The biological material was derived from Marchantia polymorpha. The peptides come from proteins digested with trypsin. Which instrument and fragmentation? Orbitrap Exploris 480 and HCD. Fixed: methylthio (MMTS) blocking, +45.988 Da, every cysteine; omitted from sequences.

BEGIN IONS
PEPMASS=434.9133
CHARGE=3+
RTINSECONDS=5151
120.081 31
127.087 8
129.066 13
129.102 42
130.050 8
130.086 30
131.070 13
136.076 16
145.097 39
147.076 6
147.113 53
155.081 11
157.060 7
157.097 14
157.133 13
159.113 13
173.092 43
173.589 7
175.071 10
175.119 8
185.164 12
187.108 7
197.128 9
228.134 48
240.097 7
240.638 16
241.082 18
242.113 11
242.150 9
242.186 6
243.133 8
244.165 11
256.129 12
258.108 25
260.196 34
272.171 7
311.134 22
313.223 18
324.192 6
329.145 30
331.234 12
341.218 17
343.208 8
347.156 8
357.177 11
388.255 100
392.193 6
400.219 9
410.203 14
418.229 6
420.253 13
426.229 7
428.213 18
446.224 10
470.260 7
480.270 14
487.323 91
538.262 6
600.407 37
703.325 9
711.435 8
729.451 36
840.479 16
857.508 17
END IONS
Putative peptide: ATSSVQELVGALK
Estimated confidence: 0.99
Could also be: none found
Elemental formula: C56H99N15O20
Theoretical neutral mass: 1301.7191 Da
Precursor error: -0.8 ppm
Intensity explained: 77%
From protein: non-specific serine/threonine protein kinase (AXG93_2587s1380, A0A176WSA1)
Protein positions: 426-438
Precursor neutral mass: 1301.718 Da
Labelled peaks: 129.066 = internal-GA, 129.102 = y1-H2O, 130.086 = y1-NH3, 145.097 = a2, 147.076 = internal-SS-CO, 147.113 = y1, 155.081 = b2-H2O, 157.060 = internal-SS-H2O, 157.097 = internal-VG, 159.113 = internal-SV-CO, 173.092 = b2, 175.071 = internal-SS, 187.108 = internal-SV, 228.134 = internal-VQ, 240.097 = internal-QE-H2O, 242.113 = b3-H2O, 242.150 = internal-GAL, 242.186 = y2-H2O, 243.133 = internal-EL, 244.165 = y5++, 258.108 = internal-QE, 260.196 = y2, 313.223 = y3-H2O, 329.145 = b4-H2O, 331.234 = y3, 341.218 = internal-LVGA, 347.156 = b4, 357.177 = internal-VQE, 388.255 = y4, 418.229 = a5, 420.253 = y8-H2O++, 428.213 = b5-H2O, 446.224 = b5, 470.260 = internal-VQEL, 487.323 = y5, 600.407 = y6, 703.325 = b7, 711.435 = y7-H2O, 729.451 = y7, 840.479 = y8-NH3, 857.508 = y8